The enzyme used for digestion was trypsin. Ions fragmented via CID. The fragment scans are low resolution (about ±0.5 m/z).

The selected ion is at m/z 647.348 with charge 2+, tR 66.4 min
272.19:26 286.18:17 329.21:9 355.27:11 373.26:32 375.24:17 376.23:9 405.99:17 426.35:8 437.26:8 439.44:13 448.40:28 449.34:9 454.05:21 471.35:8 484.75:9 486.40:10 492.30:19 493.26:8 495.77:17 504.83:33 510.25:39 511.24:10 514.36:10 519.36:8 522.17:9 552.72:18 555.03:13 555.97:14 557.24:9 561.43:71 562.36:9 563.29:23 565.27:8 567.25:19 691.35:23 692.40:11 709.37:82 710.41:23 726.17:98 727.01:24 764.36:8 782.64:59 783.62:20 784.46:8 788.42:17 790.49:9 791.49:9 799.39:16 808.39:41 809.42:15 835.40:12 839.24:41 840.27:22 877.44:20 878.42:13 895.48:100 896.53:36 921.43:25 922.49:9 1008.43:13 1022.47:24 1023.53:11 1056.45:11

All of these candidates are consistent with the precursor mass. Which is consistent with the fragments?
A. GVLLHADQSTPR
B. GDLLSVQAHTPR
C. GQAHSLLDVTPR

B

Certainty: secure, 99%
Identified fragments: y2 at 272.19; b3 at 286.18; y6^2 or y3-H2O at 355.27; y3 at 373.26; y8^2 at 448.40; y4-H2O at 492.30; y9^2 at 504.83; y4 at 510.25; y4 13C at 511.24; y10^2 at 561.43; y5-H2O at 563.29; b6-H2O at 567.25; y6-H2O at 691.35; y6-H2O 13C at 692.40; y6 at 709.37; y6 13C at 710.41; y7 at 808.39; y7 13C at 809.42; y8-H2O at 877.44; y8 at 895.48; y8 13C at 896.53; b9 at 921.43; b9 13C at 922.49; y9 at 1008.43; b10 at 1022.47; b10 13C at 1023.53